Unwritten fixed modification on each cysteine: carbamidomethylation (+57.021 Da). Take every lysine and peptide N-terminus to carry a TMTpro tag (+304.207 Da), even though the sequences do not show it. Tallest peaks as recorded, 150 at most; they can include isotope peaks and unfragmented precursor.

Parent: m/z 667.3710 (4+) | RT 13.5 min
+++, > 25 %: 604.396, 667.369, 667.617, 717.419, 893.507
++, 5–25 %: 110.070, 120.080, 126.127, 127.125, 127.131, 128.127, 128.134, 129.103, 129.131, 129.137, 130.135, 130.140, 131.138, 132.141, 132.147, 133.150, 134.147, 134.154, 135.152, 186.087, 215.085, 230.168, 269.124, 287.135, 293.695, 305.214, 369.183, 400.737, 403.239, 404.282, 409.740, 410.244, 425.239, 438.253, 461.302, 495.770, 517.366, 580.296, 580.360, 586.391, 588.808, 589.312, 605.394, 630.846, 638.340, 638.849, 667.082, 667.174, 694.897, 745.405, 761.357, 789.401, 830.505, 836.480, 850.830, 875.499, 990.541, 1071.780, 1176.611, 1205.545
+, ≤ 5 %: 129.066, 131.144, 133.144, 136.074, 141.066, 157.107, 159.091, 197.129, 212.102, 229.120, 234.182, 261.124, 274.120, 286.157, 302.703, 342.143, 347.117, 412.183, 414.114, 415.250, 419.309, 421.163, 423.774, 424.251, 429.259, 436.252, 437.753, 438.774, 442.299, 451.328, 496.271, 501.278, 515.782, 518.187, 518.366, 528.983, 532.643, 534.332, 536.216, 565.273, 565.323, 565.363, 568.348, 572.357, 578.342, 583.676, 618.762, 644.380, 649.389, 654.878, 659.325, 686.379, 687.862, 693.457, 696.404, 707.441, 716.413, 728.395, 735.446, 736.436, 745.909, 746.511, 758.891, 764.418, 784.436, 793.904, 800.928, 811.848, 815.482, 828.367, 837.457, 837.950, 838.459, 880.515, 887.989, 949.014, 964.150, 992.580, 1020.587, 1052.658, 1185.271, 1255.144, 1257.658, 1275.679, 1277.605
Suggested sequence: VLSMTGVGQTLVWCLHKE
Probability: 0.99
Elemental formula: C107[13C]14H198N26[15N]4O32S2
Precursor error: -1.2 ppm
Bond coverage: 14 of 17
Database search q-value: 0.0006
Precursor neutral mass: 2665.455 Da
Peaks accounted for: 110.070 = immonium H; 126.127 = reporter ion; 127.125 = reporter ion; 127.131 = reporter ion; 128.127 = reporter ion; 128.134 = reporter ion; 129.131 = reporter ion; 129.137 = reporter ion; 130.135 = reporter ion; 130.140 = reporter ion; 131.138 = reporter ion; 131.144 = reporter ion; 132.141 = reporter ion; 132.147 = reporter ion; 133.144 = reporter ion; 133.150 = reporter ion; 134.147 = reporter ion; 134.154 = reporter ion; 135.152 = reporter ion; 159.091 = immonium W; 186.087 = internal GQ; 269.124 = internal GQT-H2O; 274.120 = internal CL; 287.135 = internal GQT; 305.214 = tag ion; 347.117 = internal WC; 404.282 = b1; 495.770 = y5^2; 496.271 = y5^2 iso1; 517.366 = b2; 518.366 = b2 iso1; 580.296 = y6-NH3^2; 580.360 = y2; 586.391 = b3-H2O; 588.808 = y6^2; 589.312 = y6^2 iso1; 604.396 = b3; 638.340 = y7^2; 667.369 = precursor^4; 667.617 = precursor^4 iso1; 686.379 = y8-NH3^2; 707.441 = a4; 717.419 = y3; 735.446 = b4; 745.405 = y9^2; 745.909 = y9^2 iso1; 800.928 = y10-NH3^2; 830.505 = y4; 836.480 = b5; 875.499 = b6-H2O; 893.507 = b6; 990.541 = y5; 992.580 = b7; 1176.611 = y6; 1257.658 = y7-H2O; 1275.679 = y7

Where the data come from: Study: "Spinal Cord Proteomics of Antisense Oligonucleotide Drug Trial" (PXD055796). This sample is of Homo sapiens origin. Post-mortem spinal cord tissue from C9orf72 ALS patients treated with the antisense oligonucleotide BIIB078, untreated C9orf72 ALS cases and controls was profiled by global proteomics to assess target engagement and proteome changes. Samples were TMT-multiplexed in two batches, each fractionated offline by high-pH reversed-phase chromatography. Experimental condition: run type: fraction series; material: spinal cord tissue; extract: high-pH reversed-phase peptide fraction; fraction: 43. Enzymatic digestion was performed using trypsin. Fragmentation: HCD; instrument: Orbitrap Astral.